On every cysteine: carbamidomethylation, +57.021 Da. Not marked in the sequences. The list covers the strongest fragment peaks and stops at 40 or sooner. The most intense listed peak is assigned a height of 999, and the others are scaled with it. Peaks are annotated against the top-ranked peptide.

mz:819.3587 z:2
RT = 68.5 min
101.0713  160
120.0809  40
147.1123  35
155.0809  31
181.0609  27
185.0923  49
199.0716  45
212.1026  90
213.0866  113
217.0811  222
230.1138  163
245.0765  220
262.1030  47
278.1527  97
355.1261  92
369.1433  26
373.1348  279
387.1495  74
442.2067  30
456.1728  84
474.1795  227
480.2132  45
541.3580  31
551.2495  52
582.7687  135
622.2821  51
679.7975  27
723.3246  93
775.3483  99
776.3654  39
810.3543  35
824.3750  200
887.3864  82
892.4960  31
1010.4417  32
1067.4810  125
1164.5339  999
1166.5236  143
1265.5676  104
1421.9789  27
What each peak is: y1 +K (147.1123), y2 +M (278.1527), y4 +SD (480.2132), y5 +A (551.2495), y6 +A (622.2821), y7 +T (723.3246), y8 +T (824.3750), y9 +W (1010.4417), y10 +G (1067.4810), y11 +P (1164.5339), y11++ (582.7687), y12 +T (1265.5676), b2 +DE (245.0765), b3 +Q (373.1348), b4 +T (474.1795), b3-H2O (355.1261), b4-H2O (456.1728), a2 (217.0811), p-H2O++ (810.3543), internal PG (155.0809), internal QT-H2O (212.1026), internal QT (230.1138), internal TPGW (442.2067), imm(Q) (101.0713)
Top candidate: DEQTPGWTTAASDMK - 99%
Formula: C68H104N18O27S
Calculated monoisotopic mass: 1636.7039 Da
Error: -0.6 ppm
Intensity explained: 80%
Observed mass: 1636.703 Da
Residues whose order the peaks leave open: D1-E2, S12-D13

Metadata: The specimen is from Homo sapiens. Experimental condition: method: Q Exactive, LC-MS/MS. Proteolysis: trypsin. Ions fragmented via HCD.